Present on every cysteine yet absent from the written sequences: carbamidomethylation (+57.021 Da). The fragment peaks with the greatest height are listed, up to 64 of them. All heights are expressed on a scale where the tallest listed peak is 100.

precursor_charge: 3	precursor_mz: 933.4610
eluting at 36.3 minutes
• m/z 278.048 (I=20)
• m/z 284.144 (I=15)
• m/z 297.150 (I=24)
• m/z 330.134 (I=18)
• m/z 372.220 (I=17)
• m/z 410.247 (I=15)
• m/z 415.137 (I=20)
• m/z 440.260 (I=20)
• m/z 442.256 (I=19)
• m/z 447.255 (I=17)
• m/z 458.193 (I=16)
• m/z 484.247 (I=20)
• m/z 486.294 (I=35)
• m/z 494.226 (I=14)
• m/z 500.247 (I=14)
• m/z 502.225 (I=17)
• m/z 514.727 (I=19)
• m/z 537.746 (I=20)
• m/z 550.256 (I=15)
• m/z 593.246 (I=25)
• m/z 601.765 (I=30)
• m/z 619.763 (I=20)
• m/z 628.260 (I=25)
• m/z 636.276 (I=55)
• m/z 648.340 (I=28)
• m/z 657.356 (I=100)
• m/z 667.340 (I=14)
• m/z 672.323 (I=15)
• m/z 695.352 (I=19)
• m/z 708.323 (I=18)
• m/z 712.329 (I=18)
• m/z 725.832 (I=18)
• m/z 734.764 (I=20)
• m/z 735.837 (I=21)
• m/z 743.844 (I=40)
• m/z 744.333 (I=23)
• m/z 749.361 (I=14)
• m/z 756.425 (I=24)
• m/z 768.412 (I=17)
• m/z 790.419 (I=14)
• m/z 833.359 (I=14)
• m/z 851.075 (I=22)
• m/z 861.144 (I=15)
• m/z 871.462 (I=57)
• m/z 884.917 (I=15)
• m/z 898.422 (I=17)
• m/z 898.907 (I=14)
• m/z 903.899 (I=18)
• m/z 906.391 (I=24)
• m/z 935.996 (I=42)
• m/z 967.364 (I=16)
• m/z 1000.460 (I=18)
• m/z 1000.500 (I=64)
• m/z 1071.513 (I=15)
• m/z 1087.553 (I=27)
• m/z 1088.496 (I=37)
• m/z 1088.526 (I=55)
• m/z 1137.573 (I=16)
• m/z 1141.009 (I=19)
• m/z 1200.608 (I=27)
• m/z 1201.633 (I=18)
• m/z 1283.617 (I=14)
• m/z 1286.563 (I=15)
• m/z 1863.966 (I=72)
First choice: ITPQACGGSATANGQALLSEDVGNPELK (0.90)
Modifications: only the fixed ones | Calculated monoisotopic mass: 2797.3552 Da | Error: +2.1 ppm | Intensity explained: 24% | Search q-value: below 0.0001 | Protein match: TonB-dependent receptor (CCNA_00615, A0A0H3C5V2) | Residues: 696-723 | Taxon: Caulobacter vibrioides
Interpreted peaks: 486.294 (y4), 657.356 (y6), 756.425 (y7), 871.462 (y8), 1000.500 (y9), 1200.608 (y11), 1286.563 (b14), 372.220 (y3-NH3), 648.340 (y12-H2O^2), 1283.617 (y26-H2O^2)

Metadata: Derived from Caulobacter vibrioides NA1000. Conditions of this sample: strain: NA1000; material: whole cells. The proteins had been digested by trypsin. The data come from timsTOF Pro.